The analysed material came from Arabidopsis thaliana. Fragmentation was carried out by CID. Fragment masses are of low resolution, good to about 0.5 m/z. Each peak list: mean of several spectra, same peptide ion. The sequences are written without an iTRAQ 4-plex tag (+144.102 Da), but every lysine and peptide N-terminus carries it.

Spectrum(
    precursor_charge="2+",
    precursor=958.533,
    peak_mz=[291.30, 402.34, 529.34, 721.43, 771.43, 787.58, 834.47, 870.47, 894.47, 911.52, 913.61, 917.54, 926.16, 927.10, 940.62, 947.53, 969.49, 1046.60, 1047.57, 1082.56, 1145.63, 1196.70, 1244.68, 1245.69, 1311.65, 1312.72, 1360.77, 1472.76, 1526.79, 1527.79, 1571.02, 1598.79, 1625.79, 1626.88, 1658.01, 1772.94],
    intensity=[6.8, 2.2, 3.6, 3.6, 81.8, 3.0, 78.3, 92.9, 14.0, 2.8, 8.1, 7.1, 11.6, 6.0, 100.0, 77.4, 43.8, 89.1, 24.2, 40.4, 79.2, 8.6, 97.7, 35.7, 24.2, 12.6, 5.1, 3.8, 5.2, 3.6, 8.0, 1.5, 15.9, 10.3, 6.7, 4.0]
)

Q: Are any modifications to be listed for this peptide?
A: None to report.

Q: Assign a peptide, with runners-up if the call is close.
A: DSPLDVVVINDTGGVK
Posterior probability: 99%

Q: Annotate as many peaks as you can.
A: 291.30 -> y1 | 529.34 -> a4 | 771.43 -> b6 | 834.47 -> y7 | 870.47 -> b7 | 947.53 -> y8 | 969.49 -> b8 | 1046.60 -> y9 | 1047.57 -> y9 isotope | 1082.56 -> b9 | 1145.63 -> y10 | 1196.70 -> b10 | 1244.68 -> y11 | 1245.69 -> y11 isotope | 1311.65 -> b11 | 1312.72 -> b11 isotope | 1472.76 -> y13 | 1526.79 -> b14 | 1527.79 -> b14 isotope | 1625.79 -> b15 | 1626.88 -> b15 isotope

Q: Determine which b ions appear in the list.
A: b6, b7, b8, b9, b10, b11, b14 and b15.

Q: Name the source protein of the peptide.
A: Glyceraldehyde-3-phosphate dehydrogenase GAPA2, chloroplastic (GAPA2, Q9LPW0), residues 88 to 103.

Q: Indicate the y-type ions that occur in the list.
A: y1, y7, y8, y9, y10, y11 and y13.